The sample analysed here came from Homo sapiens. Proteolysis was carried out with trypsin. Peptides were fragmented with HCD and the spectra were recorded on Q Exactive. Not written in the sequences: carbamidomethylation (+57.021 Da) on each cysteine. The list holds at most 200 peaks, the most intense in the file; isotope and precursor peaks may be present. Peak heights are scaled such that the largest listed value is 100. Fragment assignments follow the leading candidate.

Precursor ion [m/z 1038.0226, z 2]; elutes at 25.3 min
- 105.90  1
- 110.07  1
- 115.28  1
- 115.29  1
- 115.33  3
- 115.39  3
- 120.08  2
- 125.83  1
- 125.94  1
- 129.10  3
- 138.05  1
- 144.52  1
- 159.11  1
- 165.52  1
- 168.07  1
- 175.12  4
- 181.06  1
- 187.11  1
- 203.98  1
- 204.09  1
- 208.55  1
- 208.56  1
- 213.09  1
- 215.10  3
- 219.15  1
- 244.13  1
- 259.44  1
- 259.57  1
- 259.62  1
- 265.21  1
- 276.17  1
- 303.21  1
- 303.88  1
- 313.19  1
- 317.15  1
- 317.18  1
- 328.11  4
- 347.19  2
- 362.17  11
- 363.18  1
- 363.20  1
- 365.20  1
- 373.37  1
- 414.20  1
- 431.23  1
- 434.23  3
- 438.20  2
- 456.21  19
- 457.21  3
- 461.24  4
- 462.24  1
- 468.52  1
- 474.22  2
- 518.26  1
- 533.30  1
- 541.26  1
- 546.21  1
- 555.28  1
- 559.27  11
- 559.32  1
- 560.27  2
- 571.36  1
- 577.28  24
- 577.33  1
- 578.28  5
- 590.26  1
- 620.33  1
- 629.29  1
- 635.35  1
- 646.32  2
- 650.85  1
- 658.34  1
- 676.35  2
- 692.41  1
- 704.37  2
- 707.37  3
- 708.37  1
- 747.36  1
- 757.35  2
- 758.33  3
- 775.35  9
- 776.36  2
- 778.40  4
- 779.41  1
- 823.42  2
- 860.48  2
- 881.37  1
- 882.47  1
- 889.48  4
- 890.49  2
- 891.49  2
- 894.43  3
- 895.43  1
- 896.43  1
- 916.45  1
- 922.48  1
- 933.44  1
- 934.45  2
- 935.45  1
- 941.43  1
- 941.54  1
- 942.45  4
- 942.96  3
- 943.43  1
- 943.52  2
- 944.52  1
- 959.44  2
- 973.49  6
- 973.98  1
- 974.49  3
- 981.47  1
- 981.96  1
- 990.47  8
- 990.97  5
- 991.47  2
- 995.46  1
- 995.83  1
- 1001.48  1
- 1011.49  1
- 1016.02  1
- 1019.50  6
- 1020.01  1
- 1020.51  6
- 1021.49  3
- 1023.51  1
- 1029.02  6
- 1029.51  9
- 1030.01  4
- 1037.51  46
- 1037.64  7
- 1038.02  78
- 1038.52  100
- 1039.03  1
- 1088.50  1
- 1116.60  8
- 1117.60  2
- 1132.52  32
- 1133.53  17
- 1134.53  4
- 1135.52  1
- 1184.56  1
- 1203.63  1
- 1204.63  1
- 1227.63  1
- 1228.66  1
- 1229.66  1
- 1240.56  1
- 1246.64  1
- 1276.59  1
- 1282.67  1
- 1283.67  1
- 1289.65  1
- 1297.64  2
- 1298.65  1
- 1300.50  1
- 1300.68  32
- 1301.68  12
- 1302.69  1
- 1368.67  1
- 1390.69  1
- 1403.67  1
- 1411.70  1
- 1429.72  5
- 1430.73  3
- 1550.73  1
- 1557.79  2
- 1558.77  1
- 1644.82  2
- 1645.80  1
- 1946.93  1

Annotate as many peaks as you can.
175.12 (y1 +R), 276.17 (y2 +T), 363.20 (y3 +S), 434.23 (y4 +A), 533.30 (y5 +V), 620.33 (y6 +S), 707.37 (y7 +S), 778.40 (y8 +A), 891.49 (y9 +L), 1116.60 (y11 +PQ), 1203.63 (y12 +S), 1300.68 (y13 +P), 650.85 (y13^2), 1429.72 (y14 +E), 1557.79 (y15 +Q), 1644.82 (y16 +S), 1946.93 (y19 +TSN), 973.98 (y19^2), 317.18 (b3 +KTS), 431.23 (b4 +N), 518.26 (b5 +S), 646.32 (b6 +Q), 775.35 (b7 +E), 959.44 (b9 +PS), 1184.56 (b11 +PQ), 1297.64 (b12 +L), 1368.67 (b13 +A), 1282.67 (y13-H2O), 1411.70 (y14-H2O), 414.20 (b4-NH3), 629.29 (b6-NH3), 757.35 (b7-H2O), 758.33 (b7-NH3), 941.43 (b9-H2O), 942.45 (b19-NH3^2), 747.36 (a7), 1029.02 (prec-H2O^2), 1029.51 (prec-NH3^2), 1038.02 (prec^2), 313.19 (int(QLA)), 708.37 (y7 iso1), 776.36 (b7 iso1), 779.41 (y8 iso1), 942.96 (b19-NH3^2 iso1), 1030.01 (prec-NH3^2 iso1), 1038.52 (prec^2 iso1), 1039.03 (prec^2 iso2), 1117.60 (y11 iso1), 1204.63 (y12 iso1), 1283.67 (y13-H2O iso1), 1298.65 (b12 iso1), 1301.68 (y13 iso1), 1302.69 (y13 iso2), 1430.73 (y14 iso1)

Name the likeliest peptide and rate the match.
KTSNSQEPSPQLASSVASTR
Chance of being right: 0.99

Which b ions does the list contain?
b3, b4, b5, b6, b7, b9, b11, b12 and b13.